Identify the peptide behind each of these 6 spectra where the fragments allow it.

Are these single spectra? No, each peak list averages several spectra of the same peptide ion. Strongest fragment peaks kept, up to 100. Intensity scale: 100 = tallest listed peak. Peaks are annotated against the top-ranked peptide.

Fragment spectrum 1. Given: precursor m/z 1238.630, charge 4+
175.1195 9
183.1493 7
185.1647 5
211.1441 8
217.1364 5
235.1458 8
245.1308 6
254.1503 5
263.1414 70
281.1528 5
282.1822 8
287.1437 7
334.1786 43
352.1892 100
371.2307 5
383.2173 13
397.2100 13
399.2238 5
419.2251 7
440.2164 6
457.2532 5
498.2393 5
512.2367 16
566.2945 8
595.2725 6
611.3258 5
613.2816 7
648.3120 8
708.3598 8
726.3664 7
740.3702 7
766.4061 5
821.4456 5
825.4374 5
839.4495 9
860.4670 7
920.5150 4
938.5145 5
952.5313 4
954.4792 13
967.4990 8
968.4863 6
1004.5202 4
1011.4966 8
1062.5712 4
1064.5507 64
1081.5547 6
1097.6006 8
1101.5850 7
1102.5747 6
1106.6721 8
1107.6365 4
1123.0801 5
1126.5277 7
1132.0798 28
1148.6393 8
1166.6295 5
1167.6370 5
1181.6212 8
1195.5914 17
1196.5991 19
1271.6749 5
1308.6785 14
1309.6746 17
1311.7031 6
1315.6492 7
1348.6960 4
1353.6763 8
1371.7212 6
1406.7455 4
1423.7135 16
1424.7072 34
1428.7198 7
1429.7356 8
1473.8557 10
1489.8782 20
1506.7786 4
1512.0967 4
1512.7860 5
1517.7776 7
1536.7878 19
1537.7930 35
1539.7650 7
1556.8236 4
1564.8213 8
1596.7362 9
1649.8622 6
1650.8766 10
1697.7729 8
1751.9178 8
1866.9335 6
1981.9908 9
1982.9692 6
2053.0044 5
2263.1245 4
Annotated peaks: 419.2251: y4 | 566.2945: y5 | 766.4061: y7 | 1011.4966: y9 | 1126.5277: y10 | 1353.6763: y12 | 1424.7072: y13 | 1539.7650: y14 | 1596.7362: y15 | 1697.7729: y16 | 1181.6212: y45 4+ | 399.2238: b4 | 1371.7212: b14 | 938.5145: b27 3+ | 371.2307: a4
Shortlist: {"DIGLPGVADAHIVLTN(deam)LTSQIGREEPN(deam)KVTLTGDANLDMNSLFGSQK": 0.75, "DIGLPGVADAHIVLTN(deam)LTSQIGREEPNKVTLTGDAN(deam)LDMNSLFGSQK": 0.05, "DIGLPGVADAHIVLTNLTSQIGREEPN(deam)KVTLTGDAN(deam)LDMNSLFGSQK": 0.05}
Positional isomers that this scan does not fully resolve.
Taxon: Escherichia coli

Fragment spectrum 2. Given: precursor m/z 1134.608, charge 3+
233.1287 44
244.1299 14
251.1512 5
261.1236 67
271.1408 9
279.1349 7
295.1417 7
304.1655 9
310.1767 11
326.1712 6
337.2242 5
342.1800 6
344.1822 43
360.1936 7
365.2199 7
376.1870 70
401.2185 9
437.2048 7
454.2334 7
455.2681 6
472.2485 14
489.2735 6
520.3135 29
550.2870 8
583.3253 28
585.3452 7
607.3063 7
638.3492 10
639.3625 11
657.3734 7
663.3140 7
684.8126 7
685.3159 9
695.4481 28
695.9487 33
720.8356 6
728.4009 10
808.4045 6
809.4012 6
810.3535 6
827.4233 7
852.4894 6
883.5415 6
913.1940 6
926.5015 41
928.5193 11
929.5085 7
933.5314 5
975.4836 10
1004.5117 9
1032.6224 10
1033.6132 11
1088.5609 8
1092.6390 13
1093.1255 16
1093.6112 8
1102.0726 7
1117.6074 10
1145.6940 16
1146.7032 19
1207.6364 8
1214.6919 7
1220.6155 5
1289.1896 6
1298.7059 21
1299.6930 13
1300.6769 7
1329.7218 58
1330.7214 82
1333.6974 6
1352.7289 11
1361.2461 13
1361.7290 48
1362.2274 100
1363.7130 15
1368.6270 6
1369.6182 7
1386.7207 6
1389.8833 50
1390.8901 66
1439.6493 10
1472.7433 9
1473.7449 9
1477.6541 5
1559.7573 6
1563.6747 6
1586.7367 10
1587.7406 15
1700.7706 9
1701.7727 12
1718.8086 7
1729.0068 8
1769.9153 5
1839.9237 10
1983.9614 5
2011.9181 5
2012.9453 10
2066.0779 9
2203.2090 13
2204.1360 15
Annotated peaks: 1389.8833: y13 | 695.4481: y13 2+ | 1368.6270: b13 | 684.8126: b13 2+ | 1439.6493: b14 | 1586.7367: b15 | 1701.7727: b16 | 2012.9453: b19 | 685.3159: b13 2+ 13C | 695.9487: y13 2+ 13C | 1369.6182: b13 13C | 1390.8901: y13 13C | 1587.7406: b15 13C
Shortlist: {"DGRIFSGSYAENAAFN(deam)PTLPPLQGALILLNLK": 0.40, "DGRIFSGSYAEN(deam)AAFNPTLPPLQGALILLNLK": 0.15}
Positional isomers that this scan does not fully resolve.

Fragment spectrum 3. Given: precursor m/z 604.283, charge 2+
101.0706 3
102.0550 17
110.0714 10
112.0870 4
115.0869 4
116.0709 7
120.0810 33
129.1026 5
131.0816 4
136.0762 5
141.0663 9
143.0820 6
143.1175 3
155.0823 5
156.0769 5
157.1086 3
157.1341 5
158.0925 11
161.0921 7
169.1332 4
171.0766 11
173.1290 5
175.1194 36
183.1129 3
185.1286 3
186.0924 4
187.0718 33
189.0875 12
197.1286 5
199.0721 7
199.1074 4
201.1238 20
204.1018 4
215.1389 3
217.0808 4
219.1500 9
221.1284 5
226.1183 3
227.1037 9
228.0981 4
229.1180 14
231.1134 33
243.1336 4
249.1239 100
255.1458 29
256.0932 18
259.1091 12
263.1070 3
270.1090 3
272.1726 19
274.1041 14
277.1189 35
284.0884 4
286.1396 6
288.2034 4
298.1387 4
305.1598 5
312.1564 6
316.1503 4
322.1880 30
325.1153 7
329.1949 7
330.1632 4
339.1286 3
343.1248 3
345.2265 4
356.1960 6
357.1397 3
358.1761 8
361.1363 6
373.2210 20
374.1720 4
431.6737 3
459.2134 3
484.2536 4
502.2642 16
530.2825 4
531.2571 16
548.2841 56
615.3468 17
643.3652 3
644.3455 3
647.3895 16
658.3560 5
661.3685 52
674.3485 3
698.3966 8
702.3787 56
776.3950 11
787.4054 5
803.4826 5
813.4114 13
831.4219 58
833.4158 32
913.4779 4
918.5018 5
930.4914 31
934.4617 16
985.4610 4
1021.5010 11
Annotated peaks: 175.1194: y1 | 322.1880: y2 | 548.2841: y4 | 661.3685: y5 | 776.3950: y6 | 833.4158: y7 | 934.4617: y8 | 1021.5010: y9 | 187.0718: b2 | 274.1041: b3 | 157.1086: y1-H2O | 158.0925: y1-NH3 | 305.1598: y2-NH3 | 531.2571: y4-NH3 | 644.3455: y5-NH3 | 256.0932: b3-H2O | 357.1397: b4-H2O | 286.1396: int(GDL) | 361.1363: int(STGD) | 374.1720: int(PEF) | 102.0550: imm(E) | 112.0870: imm(R-NH3) | 120.0810: imm(F)
Shortlist: {"DASTGDLPEFR": 0.99}
Mods: none
Elemental formula: C51H78N14O20

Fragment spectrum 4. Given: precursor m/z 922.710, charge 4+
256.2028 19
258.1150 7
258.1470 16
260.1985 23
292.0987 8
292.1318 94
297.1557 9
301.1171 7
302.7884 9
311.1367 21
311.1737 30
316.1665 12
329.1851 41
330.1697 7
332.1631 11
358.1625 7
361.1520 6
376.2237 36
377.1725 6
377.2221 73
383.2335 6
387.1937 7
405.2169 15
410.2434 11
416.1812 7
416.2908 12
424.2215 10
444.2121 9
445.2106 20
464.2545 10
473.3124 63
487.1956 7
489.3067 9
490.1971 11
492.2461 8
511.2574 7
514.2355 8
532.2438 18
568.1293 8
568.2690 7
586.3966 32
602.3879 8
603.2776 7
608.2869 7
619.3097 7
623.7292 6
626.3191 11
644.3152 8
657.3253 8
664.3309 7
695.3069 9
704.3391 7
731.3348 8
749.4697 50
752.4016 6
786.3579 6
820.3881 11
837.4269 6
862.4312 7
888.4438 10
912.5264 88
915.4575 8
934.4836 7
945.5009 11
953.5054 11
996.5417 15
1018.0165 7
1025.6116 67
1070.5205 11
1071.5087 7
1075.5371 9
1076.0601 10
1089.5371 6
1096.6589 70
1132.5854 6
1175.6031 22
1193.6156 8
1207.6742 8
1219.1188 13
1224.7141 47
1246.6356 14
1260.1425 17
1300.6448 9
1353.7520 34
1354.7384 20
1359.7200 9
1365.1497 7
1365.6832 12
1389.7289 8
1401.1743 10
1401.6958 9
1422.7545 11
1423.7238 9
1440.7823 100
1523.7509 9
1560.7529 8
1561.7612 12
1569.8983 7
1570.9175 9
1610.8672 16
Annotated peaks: 260.1985: y2 | 416.2908: y4 | 473.3124: y5 | 586.3966: y6 | 749.4697: y7 | 912.5264: y8 | 1025.6116: y9 | 1096.6589: y10 | 1224.7141: y11 | 1353.7520: y12 | 1440.7823: y13 | 1207.6742: y11-NH3 | 258.1470: int(GLS) | 292.1318: int(YAG) | 329.1851: int(AGLS) | 330.1697: int(LSE) | 332.1631: int(MSL) | 387.1937: int(GLSE) | 405.2169: int(YAGL) | 416.1812: int(SEQA) | 511.2574: int(ALYY) | 1354.7384: y12 13C
Shortlist: {"C(pyrocam)HMSLSKN(deam)GVNLFAGDKYAGLSEQALYYIGGVIK": 0.70, "C(pyrocam)HMSLSKNGVN(deam)LFAGDKYAGLSEQALYYIGGVIK": 0.20}
Positional isomers that this scan does not fully resolve.
Taxon: Escherichia coli

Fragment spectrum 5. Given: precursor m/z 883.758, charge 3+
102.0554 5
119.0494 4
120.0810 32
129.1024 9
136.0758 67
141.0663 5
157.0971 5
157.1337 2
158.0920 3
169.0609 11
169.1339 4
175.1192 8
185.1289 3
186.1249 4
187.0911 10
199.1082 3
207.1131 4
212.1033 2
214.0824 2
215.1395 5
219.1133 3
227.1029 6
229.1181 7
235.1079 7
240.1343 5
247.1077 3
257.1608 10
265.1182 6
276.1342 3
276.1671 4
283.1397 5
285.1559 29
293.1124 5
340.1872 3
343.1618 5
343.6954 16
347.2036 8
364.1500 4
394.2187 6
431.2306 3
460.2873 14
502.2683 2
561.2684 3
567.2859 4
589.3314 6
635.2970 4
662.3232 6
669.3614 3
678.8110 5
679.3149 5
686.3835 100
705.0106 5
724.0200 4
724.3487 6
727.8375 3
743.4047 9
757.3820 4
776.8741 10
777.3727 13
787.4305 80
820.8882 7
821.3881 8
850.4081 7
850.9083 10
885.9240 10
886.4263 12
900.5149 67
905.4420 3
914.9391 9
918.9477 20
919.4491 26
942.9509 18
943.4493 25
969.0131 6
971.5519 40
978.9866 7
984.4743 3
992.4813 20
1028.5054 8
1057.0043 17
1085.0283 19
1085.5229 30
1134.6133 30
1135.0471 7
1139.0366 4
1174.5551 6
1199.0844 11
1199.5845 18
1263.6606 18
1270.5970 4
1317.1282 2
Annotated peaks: 285.1559: b3 | 567.2859: b7 | 727.8375: b15 2+ | 777.3727: b16 2+ | 820.8882: b17 2+ | 918.9477: b19 2+ | 992.4813: b20 2+ | 1085.0283: b23 2+ | 1199.0844: b25 2+ | 235.1079: y2-H2O | 364.1500: y3-H2O | 1174.5551: y24-NH3 2+ | 169.0609: b2-NH3 | 158.0920: a2 | 257.1608: a3 | 212.1033: int(PGG) | 276.1342: int(FAG) | 283.1397: int(PGGA) | 343.1618: int(GGVE) | 431.2306: int(SPVF) | 102.0554: imm(E) | 120.0810: imm(F) | 136.0758: imm(Y) | 821.3881: b17 2+ 13C | 919.4491: b19 2+ 13C | 1085.5229: b23 2+ 13C | 1199.5845: b25 2+ 13C
Shortlist: {"ANVPGGASFKDHDTGVSPVFAGGVEYA": 0.90}
Mods: none
Elemental formula: C118H173N31O39

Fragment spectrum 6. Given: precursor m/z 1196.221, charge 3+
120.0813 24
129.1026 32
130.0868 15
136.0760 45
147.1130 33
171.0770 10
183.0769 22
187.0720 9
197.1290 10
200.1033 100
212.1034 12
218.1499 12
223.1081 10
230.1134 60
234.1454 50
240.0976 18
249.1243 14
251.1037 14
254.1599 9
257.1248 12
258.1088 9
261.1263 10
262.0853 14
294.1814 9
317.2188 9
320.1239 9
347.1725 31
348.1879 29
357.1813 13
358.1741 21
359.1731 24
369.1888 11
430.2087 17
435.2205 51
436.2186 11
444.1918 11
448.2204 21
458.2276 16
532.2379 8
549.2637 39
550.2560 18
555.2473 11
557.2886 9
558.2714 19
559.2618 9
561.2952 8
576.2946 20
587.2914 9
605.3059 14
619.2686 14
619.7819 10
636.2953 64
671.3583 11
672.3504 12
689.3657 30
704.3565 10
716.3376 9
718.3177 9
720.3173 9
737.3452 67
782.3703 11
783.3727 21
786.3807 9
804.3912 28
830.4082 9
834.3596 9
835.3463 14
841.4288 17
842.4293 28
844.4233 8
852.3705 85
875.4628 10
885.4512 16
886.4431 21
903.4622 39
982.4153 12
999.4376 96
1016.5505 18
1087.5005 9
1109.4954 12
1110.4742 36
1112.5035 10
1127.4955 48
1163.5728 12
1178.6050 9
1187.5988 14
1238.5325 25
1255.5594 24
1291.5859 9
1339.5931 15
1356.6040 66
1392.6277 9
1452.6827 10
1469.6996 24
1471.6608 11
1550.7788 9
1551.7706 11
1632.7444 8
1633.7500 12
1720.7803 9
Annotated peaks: 147.1130: y1 | 234.1454: y2 | 348.1879: y3 | 435.2205: y4 | 549.2637: y5 | 636.2953: y6 | 737.3452: y7 | 852.3705: y8 | 999.4376: y9 | 1127.4955: y10 | 1255.5594: y11 | 1356.6040: y12 | 1469.6996: y13 | 1632.7444: y14 | 200.1033: b2 | 347.1725: b3 | 448.2204: b4 | 689.3657: b6 | 804.3912: b7 | 903.4622: b8 | 1016.5505: b9 | 1163.5728: b10 | 129.1026: y1-H2O | 130.0868: y1-NH3 | 532.2379: y5-NH3 | 619.2686: y6-NH3 | 720.3173: y7-NH3 | 834.3596: y8-H2O | 835.3463: y8-NH3 | 982.4153: y9-NH3 | 1109.4954: y10-H2O | 1110.4742: y10-NH3 | 555.2473: y10-H2O 2+ | 1238.5325: y11-NH3 | 1339.5931: y12-NH3 | 183.0769: b2-NH3 | 430.2087: b4-H2O | 558.2714: b5-H2O | 671.3583: b6-H2O | 786.3807: b7-H2O | 885.4512: b8-H2O | 875.4628: a8 | 212.1034: int(TQ-H2O) | 223.1081: int(SY-CO) | 230.1134: int(TQ) | 249.1243: int(FT) | 251.1037: int(SY) | 257.1248: int(QQ) | 261.1263: int(LM(ox)) | 262.0853: int(M(ox)N) | 357.1813: int(QLD) | 358.1741: int(TQQ) | 458.2276: int(TQLD) | 120.0813: imm(F) | 136.0760: imm(Y) | 436.2186: y4 13C | 1633.7500: y14 13C
Shortlist: {"AQFTQLDVLM(ox)NSLN(deam)STSSYLTQQFDTSNSNSK": 0.50, "AQFTQLDVLM(ox)N(deam)SLNSTSSYLTQQFDTSNSNSK": 0.45}
Positional isomers that this scan does not fully resolve.

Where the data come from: The sample comes from Escherichia coli. Note that fragmentation was by HCD.